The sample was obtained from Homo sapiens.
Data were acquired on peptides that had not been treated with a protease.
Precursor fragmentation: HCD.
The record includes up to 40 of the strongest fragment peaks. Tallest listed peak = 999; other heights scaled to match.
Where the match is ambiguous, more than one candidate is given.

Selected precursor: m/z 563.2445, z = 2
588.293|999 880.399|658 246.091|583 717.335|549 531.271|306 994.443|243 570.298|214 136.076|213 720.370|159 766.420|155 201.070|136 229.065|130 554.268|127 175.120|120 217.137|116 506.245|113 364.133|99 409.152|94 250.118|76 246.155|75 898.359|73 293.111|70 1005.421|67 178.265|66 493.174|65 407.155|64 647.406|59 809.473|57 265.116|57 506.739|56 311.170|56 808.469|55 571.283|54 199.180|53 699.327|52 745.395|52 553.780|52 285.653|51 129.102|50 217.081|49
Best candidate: MNYEGPGMAR
Estimated confidence: high, 99%
Modified residues: none
Monoisotopic mass: 1124.4743 Da
Error: +0.1 ppm
Source protein: Serine/threonine-protein kinase WNK1 (WNK1, Q9H4A3)
Position in protein: 2274-2283
Taxon: Homo sapiens
Observed mass: 1124.474 Da
Annotation:
| m/z | ion |
|---|---|
| 136.08 | imm(Y) |
| 175.12 | y1 |
| 229.07 | b2-NH3 |
| 246.09 | b2 |
| 246.16 | y2 |
| 293.11 | internal-YE |
| 407.16 | internal-NYE |
| 409.15 | b3 |
| 531.27 | y5 |
| 588.29 | y6 |
| 699.33 | y7-H2O |
| 717.34 | y7 |
| 880.40 | y8 |
| 994.44 | y9 |